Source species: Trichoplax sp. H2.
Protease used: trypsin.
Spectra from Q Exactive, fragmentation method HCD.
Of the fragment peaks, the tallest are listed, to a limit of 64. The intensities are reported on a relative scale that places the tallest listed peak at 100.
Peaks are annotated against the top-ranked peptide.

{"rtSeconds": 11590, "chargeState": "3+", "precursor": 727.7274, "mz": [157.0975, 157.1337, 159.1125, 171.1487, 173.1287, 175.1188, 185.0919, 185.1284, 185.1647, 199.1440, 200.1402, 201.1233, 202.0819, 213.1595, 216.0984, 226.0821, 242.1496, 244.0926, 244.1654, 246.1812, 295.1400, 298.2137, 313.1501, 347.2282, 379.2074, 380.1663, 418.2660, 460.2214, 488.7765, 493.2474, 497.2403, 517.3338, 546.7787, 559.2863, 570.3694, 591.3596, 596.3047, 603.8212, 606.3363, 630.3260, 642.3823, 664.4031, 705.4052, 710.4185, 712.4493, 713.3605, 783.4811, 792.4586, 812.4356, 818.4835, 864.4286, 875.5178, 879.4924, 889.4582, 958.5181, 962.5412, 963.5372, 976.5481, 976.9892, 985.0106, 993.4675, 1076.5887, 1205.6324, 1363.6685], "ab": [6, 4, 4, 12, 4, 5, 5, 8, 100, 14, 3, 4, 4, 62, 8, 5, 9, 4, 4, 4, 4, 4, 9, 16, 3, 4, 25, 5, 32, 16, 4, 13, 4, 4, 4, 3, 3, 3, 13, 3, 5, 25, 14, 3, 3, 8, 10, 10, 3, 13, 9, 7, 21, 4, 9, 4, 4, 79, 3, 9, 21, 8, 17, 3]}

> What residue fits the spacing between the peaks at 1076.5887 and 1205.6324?
Observed 129.0437, residue mass 129.0426, matched to glutamate (E).

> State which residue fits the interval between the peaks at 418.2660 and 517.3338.
It works out to 99.0678, which fits valine (V) (residue mass 99.0684).

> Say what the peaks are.
246.1812 [y2 +VK], 347.2282 [y3 +T], 418.2660 [y4 +A], 517.3338 [y5 +V], 664.4031 [y6 +F], 792.4586 [y7 +Q], 879.4924 [y8 +S], 976.5481 [y9 +P], 488.7765 [y9^2], 864.4286 [y16^2], 985.0106 [y19^2 +LGA], 213.1595 [b2 +IV], 591.3596 [b6], 705.4052 [b7 +N], 818.4835 [b8 +I], 875.5178 [b9 +G], 962.5412 [b10 +S], 1076.5887 [b11 +N], 1205.6324 [b12 +E], 201.1233 [y4-NH3^2], 185.1647 [a2], 157.0975 [int(PS-CO)], 185.0919 [int(PS)], 202.0819 [int(SN)], 216.0984 [int(SQ)], 226.0821 [int(NE-H2O)], 242.1496 [int(LGA)], 244.0926 [int(NE)], 295.1400 [int(PSQ-H2O)], 313.1501 [int(PSQ)], 379.2074 [int(LGAH)], 380.1663 [int(GAHN)], 460.2214 [int(PSQF)], 559.2863 [int(PSQFV)], 630.3260 [int(PSQFVA)], 963.5372 [b10 isotope]

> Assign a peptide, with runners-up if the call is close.
IVLGAHNIGSNEPSQFVATVK
Reliability: almost certain, 99%
Not ruled out: none close

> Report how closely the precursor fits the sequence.
m/z calculated: 727.7269. Resulting error: +0.6 ppm.

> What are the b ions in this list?
b2, b6, b7, b8, b9, b10, b11 and b12.